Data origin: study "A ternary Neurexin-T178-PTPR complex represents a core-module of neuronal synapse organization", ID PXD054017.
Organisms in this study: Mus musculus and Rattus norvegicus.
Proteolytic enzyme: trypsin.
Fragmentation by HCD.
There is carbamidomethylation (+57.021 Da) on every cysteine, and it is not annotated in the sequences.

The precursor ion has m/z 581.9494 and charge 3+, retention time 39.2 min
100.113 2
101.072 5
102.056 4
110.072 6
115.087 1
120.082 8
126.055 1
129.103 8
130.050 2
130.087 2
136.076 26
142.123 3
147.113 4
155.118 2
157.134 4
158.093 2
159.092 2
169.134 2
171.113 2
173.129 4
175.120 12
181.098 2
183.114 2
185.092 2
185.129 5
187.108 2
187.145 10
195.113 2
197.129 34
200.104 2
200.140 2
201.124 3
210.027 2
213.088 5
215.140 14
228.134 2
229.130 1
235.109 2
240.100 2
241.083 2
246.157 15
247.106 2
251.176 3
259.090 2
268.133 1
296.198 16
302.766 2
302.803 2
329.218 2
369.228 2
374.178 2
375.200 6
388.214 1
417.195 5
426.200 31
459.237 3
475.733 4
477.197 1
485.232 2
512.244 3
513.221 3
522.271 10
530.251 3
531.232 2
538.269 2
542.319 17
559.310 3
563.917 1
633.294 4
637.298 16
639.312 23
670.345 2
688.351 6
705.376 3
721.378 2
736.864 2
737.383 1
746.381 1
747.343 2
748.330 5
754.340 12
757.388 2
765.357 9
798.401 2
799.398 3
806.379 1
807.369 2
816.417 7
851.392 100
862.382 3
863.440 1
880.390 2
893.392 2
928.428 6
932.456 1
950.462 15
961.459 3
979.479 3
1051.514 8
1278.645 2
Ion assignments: 175.120 -> y1, 246.157 -> y2, 375.200 -> y3, 522.271 -> y4, 637.298 -> y5, 765.357 -> y6, 928.428 -> y7, 329.218 -> b3, 559.310 -> b5, 688.351 -> b6, 816.417 -> b7, 979.479 -> b8, 158.093 -> y1-17, 229.130 -> y2-17, 747.343 -> y6-18, 748.330 -> y6-17, 374.178 -> y6-18^2, 670.345 -> b6-18, 798.401 -> b7-18, 799.398 -> b7-17, 961.459 -> b8-18, 101.072 -> immonium Q, 102.056 -> immonium E, 120.082 -> immonium F, 136.076 -> immonium Y
Putative peptide: KSLTEEQYQDFEAR (confidence 99%)
Calculated mass: 1742.8111 Da | Share of listed intensity explained: 27% | Cleavages seen: 10 of 13 | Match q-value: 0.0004 | Observed mass: 1742.826 Da | Order not shown by the fragments: K1-L3, T4-E5